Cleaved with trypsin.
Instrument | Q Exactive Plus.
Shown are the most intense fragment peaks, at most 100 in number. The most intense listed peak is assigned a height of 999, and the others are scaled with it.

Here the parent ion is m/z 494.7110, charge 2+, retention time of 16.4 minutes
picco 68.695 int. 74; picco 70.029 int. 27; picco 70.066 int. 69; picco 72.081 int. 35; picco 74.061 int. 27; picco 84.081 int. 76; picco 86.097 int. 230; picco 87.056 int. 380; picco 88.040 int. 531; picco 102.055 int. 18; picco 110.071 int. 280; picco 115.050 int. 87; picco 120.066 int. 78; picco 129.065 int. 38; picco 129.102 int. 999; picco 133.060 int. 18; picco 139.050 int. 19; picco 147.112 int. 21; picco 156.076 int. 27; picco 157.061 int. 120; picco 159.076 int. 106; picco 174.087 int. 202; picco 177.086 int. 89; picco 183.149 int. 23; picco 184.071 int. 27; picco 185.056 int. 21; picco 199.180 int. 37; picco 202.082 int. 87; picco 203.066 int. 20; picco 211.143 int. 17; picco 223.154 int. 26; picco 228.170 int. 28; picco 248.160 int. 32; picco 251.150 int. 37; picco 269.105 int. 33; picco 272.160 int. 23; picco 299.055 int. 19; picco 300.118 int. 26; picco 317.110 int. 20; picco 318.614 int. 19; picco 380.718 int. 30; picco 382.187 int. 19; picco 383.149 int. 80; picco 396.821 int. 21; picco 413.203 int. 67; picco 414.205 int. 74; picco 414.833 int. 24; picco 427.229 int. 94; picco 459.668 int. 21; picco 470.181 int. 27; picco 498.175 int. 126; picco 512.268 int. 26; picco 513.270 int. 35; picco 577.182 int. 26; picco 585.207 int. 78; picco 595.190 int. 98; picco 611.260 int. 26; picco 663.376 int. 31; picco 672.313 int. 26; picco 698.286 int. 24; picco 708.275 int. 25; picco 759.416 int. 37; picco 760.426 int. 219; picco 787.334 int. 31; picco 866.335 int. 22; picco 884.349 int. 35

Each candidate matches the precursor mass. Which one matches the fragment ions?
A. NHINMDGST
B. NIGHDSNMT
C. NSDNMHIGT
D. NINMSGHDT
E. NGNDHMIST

Chosen: C (NSDNMHIGT).

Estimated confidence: 99%
Peak labels: 88.040 = D immonium, 87.056 = a1, 110.071 = H immonium, 86.097 = L/I immonium, 174.087 = a2, 498.175 = int DNMH, 159.076 = y2-H2O, 427.229 = y4, 177.086 = y2, 202.082 = b2, 383.149 = int NMH, 120.066 = y1, 787.334 = y7, 74.061 = T immonium, 184.071 = b2-H2O, 672.313 = y6, 272.160 = y3-H2O, 185.056 = b2-NH3, 317.110 = b3, 382.187 = int MHI, 102.055 = y1-H2O